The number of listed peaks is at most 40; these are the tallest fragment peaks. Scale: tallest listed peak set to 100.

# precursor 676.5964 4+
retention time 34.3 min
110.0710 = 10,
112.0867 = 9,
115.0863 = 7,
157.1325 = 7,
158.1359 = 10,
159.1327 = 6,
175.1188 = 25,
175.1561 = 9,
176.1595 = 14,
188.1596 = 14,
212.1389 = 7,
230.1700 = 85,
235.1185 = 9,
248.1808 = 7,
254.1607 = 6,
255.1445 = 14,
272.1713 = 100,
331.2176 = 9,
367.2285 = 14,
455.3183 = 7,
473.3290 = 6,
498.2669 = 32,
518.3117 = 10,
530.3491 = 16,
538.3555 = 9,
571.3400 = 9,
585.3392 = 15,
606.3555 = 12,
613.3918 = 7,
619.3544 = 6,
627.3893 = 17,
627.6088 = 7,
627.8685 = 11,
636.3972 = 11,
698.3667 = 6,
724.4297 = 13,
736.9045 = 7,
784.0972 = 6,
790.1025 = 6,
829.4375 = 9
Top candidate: (+229.16)-HTTENK(+229.16)PHS(+79.97)PK(+229.16)T(+79.97)PEPR (prob. 90%)
PTMs: a TMT 6/10/11-plex tag on the N-terminus, a TMT 6/10/11-plex tag on K6, phosphorylation on S9, a TMT 6/10/11-plex tag on K11 and phosphorylation on T12 | Elemental formula: C103[13C]12H188N29[15N]3O38P2 | Precursor mass error: +0.5 ppm | Bond coverage: 6 of 15 | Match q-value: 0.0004 | Neutral mass: 2702.356 Da
Assigned peaks: 110.07 H immonium | 112.09 R-NH3 immonium | 175.12 y1 | 230.17 intact tag | 254.16 y2-H2O | 255.14 y2-NH3 | 272.17 y2 | 367.23 b1 | 498.27 y4 | 518.31 y7-H3PO4++ | 585.34 b6++ | 698.37 b4 | 736.90 b9-H3PO4++

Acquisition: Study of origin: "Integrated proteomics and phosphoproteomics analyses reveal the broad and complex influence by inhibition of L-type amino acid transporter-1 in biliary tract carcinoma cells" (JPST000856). The sample material stems from Homo sapiens. Recorded for this sample: strain: KKU-100; material: biliary tract cancer cells; extract: IMAC phosphopeptide enrichment. Protease: trypsin. The data come from Q Exactive.